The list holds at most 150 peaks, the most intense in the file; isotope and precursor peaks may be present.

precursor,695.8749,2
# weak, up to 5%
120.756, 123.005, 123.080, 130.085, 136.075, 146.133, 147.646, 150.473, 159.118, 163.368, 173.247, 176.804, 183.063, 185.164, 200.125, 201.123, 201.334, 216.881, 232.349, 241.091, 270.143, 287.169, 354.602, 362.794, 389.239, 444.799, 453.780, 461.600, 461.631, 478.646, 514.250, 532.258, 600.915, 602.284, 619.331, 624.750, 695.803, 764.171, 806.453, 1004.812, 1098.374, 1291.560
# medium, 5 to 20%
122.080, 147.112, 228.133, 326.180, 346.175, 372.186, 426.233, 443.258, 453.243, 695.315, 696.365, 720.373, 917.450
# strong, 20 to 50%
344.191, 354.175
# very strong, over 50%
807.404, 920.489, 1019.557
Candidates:
  GSGGLVLSTTEIEK, 99%
Modifications: none | Elemental formula: C59H103N15O23 | Theoretical neutral mass: 1389.7351 Da | Error: +0.1 ppm | Neutral mass: 1389.735 Da | Residues the ladder does not order: G1-L5, T10-E11, I12-E13
Peak labels:
| m/z | ion |
|---|---|
| 130.085 | y1-NH3+ |
| 147.112 | y1+ |
| 201.123 | int(LS) |
| 228.133 | int(GGL) |
| 241.091 | b4-H2O+ |
| 344.191 | a5+ |
| 354.175 | b5-H2O+ |
| 372.186 | b5+ |
| 389.239 | y3+ |
| 453.243 | b6-H2O+ |
| 619.331 | y5+ |
| 720.373 | y6+ |
| 807.404 | y7+ |
| 920.489 | y8+ |
| 1019.557 | y9+ |

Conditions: The sample was obtained from Arabidopsis thaliana. Soluble leaf proteins immunoprecipitated with anti-YFP µMACS beads; TCA precipitation, microwave trypsin digestion, optional Phoenix cleanup; nanoAcquity C18 90-min gradient, Q Exactive DDA top12 HCD; MaxQuant. The sample: strain: Col-0; extract: anti-YFP co-immunoprecipitate. The proteins had been digested by trypsin. Acquisition was done on Q Exactive. Processing: isotope clusters collapsed and converted to charge 1; other peaks left as measured.